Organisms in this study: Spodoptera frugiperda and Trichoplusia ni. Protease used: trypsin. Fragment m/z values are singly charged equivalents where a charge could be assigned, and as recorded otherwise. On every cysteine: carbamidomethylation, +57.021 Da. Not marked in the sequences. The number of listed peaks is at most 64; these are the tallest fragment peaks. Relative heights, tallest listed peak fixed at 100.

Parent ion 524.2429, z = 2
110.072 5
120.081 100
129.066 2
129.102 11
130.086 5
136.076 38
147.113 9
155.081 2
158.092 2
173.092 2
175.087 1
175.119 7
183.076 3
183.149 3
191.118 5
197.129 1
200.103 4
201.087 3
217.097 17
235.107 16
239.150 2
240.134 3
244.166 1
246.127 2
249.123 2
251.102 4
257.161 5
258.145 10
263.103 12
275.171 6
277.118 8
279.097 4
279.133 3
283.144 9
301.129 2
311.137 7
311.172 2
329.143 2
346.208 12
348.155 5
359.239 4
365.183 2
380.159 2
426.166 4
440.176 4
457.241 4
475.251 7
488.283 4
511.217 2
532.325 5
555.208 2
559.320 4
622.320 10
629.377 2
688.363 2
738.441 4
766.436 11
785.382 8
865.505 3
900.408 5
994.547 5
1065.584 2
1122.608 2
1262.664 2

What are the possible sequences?
FDYFEAQK
Assignment confidence: 99%

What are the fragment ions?
120.081: immonium F, 136.076: immonium Y, 235.107: a2, 346.208: y3, 263.103: b2, 129.102: y1-H2O, 258.145: y2-NH3, 622.320: y5, 147.113: y1, 283.144: int YF-CO, 277.118: int FE, 785.382: y6, 475.251: y4, 311.137: int YF, 275.171: y2, 130.086: y1-NH3, 257.161: y2-H2O, 900.408: y7, 348.155: int FEA, 200.103: int AQ, 279.097: int DY, 251.102: int DY-CO, 457.241: y4-H2O, 426.166: b3, 183.076: int EA-H2O, 201.087: int EA, 511.217: int YFEA, 329.143: int EAQ, 249.123: int FE-CO, 173.092: int EA-CO, 555.208: int DYFE

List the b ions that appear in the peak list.
b2 and b3.